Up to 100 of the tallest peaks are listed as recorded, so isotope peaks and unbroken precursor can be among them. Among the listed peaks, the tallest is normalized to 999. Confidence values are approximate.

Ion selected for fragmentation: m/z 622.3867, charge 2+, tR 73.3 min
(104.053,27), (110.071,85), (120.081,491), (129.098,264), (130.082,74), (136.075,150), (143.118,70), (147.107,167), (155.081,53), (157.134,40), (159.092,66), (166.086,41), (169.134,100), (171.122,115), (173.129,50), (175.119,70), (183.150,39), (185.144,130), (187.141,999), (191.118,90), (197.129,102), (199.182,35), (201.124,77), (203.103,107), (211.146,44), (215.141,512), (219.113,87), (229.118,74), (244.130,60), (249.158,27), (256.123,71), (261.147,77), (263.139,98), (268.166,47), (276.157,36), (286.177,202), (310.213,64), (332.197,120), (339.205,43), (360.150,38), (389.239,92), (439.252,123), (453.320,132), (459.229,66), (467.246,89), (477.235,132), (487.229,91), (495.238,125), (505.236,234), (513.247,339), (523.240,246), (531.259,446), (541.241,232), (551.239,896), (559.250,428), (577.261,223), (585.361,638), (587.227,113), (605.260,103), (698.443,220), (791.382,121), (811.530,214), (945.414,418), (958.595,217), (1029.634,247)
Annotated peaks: 276.157 y2 +EK; 389.239 y3 +I; 585.361 y5 +PV; 698.443 y6 +I; 811.530 y7 +L; 958.595 y8 +F; 1029.634 y9 +A; 215.141 b2 +TL; 286.177 b3 +A; 197.129 b2-18; 268.166 b3-18; 187.141 a2; 310.213 internal IPV; 332.197 internal LAF; 439.252 internal PVIE; 120.081 F immonium
Rank 1: TLAFLIPVIEK
Chance of being right: 0.50
Other possibilities: TLAFLIPVLEK 0.50

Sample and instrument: Protease: trypsin.